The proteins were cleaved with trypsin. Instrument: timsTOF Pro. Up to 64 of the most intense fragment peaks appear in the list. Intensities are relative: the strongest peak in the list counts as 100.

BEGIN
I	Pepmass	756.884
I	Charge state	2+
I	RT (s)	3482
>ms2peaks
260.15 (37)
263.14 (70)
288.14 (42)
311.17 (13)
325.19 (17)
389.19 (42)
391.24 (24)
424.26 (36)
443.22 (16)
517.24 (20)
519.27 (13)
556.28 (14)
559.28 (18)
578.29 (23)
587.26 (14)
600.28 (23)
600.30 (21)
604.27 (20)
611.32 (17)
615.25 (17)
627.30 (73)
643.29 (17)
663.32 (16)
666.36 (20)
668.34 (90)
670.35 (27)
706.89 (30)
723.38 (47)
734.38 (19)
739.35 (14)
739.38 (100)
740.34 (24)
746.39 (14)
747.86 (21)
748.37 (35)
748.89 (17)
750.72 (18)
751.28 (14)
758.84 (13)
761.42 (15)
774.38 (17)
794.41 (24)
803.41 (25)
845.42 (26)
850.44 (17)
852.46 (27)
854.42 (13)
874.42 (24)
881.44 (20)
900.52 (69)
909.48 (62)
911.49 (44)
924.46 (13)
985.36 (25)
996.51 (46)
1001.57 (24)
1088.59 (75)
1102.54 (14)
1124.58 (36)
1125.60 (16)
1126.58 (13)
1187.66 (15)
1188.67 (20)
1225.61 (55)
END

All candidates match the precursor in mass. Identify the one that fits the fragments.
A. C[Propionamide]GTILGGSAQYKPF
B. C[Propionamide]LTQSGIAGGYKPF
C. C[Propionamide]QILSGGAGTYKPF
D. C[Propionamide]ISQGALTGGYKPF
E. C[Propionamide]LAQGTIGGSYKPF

C[Propionamide]LTQSGIAGGYKPF, listed as B. The matched b and y ions number 3 for A, 16 for B, 2 for C, 7 for D and 4 for E.

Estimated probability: 99%
Interpreted peaks: y(2) 263.14 | y(3) 391.24 | y(5) 611.32 | y(6) 668.34 | y(7) 739.38 | y(8) 852.46 | y(9) 909.48 | y(10) 996.51 | y(11) 1124.58 | y(12) 1225.61 | b(2) 288.14 | b(3) 389.19 | b(4) 517.24 | b(5) 604.27 | b(7) 774.38 | b(8) 845.42 | b(6)-H2O 643.29 | a(2) 260.15 | a(7) 746.39 | parent-H2O²⁺ 747.86 | parent-NH3²⁺ 748.37